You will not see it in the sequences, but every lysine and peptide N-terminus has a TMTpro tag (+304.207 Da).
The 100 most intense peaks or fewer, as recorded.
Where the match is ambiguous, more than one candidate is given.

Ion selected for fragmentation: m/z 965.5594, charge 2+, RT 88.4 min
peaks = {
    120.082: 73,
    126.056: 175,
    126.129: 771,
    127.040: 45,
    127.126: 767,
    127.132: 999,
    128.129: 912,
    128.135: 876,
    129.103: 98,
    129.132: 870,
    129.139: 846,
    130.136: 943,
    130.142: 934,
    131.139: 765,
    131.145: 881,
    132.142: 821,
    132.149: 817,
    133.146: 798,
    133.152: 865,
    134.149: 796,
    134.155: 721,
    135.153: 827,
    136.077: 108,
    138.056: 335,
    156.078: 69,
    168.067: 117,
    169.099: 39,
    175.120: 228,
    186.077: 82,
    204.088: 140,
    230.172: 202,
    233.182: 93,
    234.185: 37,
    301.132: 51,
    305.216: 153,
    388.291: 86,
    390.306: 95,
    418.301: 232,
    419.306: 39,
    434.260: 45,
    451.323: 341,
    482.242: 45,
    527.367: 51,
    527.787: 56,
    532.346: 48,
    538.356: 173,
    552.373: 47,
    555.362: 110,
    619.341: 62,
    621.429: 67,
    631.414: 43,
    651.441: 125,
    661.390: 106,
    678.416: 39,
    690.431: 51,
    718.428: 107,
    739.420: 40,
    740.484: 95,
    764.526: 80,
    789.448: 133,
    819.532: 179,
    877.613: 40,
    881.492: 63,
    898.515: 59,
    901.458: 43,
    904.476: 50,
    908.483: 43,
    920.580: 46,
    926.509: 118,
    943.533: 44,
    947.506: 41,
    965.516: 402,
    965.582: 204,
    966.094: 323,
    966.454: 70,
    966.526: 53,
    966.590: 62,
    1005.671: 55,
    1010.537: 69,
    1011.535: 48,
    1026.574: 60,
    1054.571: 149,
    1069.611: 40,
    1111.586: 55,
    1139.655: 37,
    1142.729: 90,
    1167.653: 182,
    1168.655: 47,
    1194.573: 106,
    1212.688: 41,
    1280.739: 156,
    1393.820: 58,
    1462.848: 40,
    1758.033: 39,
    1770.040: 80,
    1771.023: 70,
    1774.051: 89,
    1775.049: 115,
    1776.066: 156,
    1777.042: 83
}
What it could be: {"LHYYETPTGIK": "firm"}
Mods: only the fixed ones
Precursor mass error: +9.6 ppm
Bonds covered: 8 of 10
Protein: Trafficking protein particle complex subunit 1 (Trappc1, Q5NCF2)
Location: 71-81
Organism: Mus musculus
Observed mass: 1929.104 Da
Ions assigned:
127.13,tag reporter
130.14,tag reporter
130.14,tag reporter
128.13,tag reporter
131.15,tag reporter
128.14,tag reporter
129.13,tag reporter
133.15,tag reporter
129.14,tag reporter
135.15,tag reporter
132.14,tag reporter
132.15,tag reporter
133.15,tag reporter
134.15,tag reporter
126.13,tag reporter
127.13,tag reporter
131.14,tag reporter
134.16,tag reporter
451.32,y1+
418.30,b1+
819.53,y5+
305.22,whole tag
555.36,b2+
136.08,imm. Y
718.43,b3+
390.31,a1+
1010.54,b5+
621.43,y3+
881.49,b4+
1111.59,b6+
690.43,a3+
527.37,a2+
1011.54,b5+ M+1
920.58,y6+
1212.69,y8+
419.31,b1+ M+1

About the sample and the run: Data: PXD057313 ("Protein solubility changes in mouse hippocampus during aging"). Species: Mus musculus. The study examines how protein solubility changes in the mouse hippocampus during aging, profiling soluble and insoluble protein fractions. Samples from different ages and fractions were labelled with 18-plex TMT, pooled, and fractionated by basic pH reverse phase chromatography, so each run holds all conditions. Sample conditions: run type: fraction series; material: hippocampus; fraction: 9. Proteolysis: trypsin. How were the spectra acquired? On Orbitrap Exploris 480, using HCD.